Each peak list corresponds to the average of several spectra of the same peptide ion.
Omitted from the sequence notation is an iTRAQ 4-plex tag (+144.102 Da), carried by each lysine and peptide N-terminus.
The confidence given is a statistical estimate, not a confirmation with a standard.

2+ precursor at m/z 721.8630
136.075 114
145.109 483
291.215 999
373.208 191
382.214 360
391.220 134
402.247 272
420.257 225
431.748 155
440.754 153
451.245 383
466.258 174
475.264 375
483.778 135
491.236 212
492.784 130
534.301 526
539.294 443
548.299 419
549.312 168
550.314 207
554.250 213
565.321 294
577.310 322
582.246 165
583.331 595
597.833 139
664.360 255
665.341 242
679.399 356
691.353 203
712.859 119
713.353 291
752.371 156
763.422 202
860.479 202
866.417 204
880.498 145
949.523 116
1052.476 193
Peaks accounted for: 291.215 is y1, 420.257 is y2, 534.301 is y3, 665.341 is y4, 752.371 is y5, 866.417 is y6, 1052.476 is y8, 577.310 is b4, 691.353 is b5, 402.247 is y2-H2O, 549.312 is a4, 712.859 is precursor-H2O++, 713.353 is precursor-NH3++, 145.109 is whole tag
Shortlist: {"FVGENSMNEK": "99%"}
Calculated mass: 1441.7115 Da
Explained intensity: 41%
Backbone bonds with an ion: 7 of 9

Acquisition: The sample analysed here came from Plasmodium falciparum. Fragmentation technique: HCD.